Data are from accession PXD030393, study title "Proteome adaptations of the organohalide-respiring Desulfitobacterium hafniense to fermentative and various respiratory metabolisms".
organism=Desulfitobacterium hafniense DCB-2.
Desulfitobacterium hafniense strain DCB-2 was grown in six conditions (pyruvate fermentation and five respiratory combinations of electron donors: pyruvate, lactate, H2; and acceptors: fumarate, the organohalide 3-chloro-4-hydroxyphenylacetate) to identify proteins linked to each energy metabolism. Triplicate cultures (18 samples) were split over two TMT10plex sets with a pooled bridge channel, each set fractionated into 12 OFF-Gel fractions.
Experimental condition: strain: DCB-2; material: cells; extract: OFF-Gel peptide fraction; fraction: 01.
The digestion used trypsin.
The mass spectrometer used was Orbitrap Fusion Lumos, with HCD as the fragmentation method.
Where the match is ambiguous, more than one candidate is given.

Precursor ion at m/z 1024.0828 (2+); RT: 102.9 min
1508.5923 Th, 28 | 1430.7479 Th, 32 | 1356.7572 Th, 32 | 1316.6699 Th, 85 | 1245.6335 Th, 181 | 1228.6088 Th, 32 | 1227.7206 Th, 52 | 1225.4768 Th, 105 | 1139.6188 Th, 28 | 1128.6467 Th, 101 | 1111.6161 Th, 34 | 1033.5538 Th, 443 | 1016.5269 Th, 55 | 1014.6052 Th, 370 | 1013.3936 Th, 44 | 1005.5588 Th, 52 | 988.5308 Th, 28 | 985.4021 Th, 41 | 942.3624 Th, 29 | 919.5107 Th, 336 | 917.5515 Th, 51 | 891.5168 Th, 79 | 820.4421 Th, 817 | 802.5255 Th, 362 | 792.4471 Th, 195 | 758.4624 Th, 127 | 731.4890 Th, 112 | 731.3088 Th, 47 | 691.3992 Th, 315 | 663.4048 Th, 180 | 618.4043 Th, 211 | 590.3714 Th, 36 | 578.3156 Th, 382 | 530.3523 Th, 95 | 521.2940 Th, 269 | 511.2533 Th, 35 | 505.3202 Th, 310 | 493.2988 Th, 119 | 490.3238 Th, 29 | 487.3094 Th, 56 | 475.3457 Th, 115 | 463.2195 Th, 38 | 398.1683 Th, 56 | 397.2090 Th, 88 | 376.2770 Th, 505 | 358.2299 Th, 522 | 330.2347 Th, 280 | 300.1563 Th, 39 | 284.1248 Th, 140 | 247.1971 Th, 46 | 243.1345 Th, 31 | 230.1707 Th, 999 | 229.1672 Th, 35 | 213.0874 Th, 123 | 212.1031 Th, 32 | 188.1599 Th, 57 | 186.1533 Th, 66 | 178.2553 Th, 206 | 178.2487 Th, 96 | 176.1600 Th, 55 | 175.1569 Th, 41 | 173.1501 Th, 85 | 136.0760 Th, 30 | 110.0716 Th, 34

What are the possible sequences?
#1 (+229.16)-QYGLEVNPDALIEK(+229.16) - confident, 99%

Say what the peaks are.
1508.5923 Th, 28 unassigned | 1430.7479 Th, 32 unassigned | 1356.7572 Th, 32 y10 | 1316.6699 Th, 85 b10 | 1245.6335 Th, 181 b9 | 1228.6088 Th, 32 b9-NH3 | 1227.7206 Th, 52 y9 | 1225.4768 Th, 105 unassigned | 1139.6188 Th, 28 unassigned | 1128.6467 Th, 101 y8 | 1111.6161 Th, 34 y8-NH3 | 1033.5538 Th, 443 b7 | 1016.5269 Th, 55 b7-NH3 | 1014.6052 Th, 370 y7 | 1013.3936 Th, 44 unassigned | 1005.5588 Th, 52 a7 | 988.5308 Th, 28 unassigned | 985.4021 Th, 41 unassigned | 942.3624 Th, 29 unassigned | 919.5107 Th, 336 b6 | 917.5515 Th, 51 y6 | 891.5168 Th, 79 a6 | 820.4421 Th, 817 b5 | 802.5255 Th, 362 y5 | 792.4471 Th, 195 a5 | 758.4624 Th, 127 unassigned | 731.4890 Th, 112 y4 | 731.3088 Th, 47 unassigned | 691.3992 Th, 315 b4 | 663.4048 Th, 180 a4 | 618.4043 Th, 211 y3 | 590.3714 Th, 36 unassigned | 578.3156 Th, 382 b3 | 530.3523 Th, 95 unassigned | 521.2940 Th, 269 b2 | 511.2533 Th, 35 unassigned | 505.3202 Th, 310 y2 | 493.2988 Th, 119 a2 | 490.3238 Th, 29 unassigned | 487.3094 Th, 56 y2-H2O | 475.3457 Th, 115 unassigned | 463.2195 Th, 38 int YGLE | 398.1683 Th, 56 int NPDA | 397.2090 Th, 88 int PDAL | 376.2770 Th, 505 y1 | 358.2299 Th, 522 b1 | 330.2347 Th, 280 a1 | 300.1563 Th, 39 int GLE | 284.1248 Th, 140 int PDA | 247.1971 Th, 46 unassigned | 243.1345 Th, 31 int LE | 230.1707 Th, 999 whole tag | 229.1672 Th, 35 unassigned | 213.0874 Th, 123 int PD | 212.1031 Th, 32 int NP | 188.1599 Th, 57 unassigned | 186.1533 Th, 66 unassigned | 178.2553 Th, 206 unassigned | 178.2487 Th, 96 unassigned | 176.1600 Th, 55 unassigned | 175.1569 Th, 41 unassigned | 173.1501 Th, 85 unassigned | 136.0760 Th, 30 Imm-Y | 110.0716 Th, 34 unassigned

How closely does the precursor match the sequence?
The expected m/z is 1024.0774, making the error +5.2 ppm.

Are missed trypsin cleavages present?
The peptide contains none.

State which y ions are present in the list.
y1, y2, y3, y4, y5, y6, y7, y8, y9 and y10.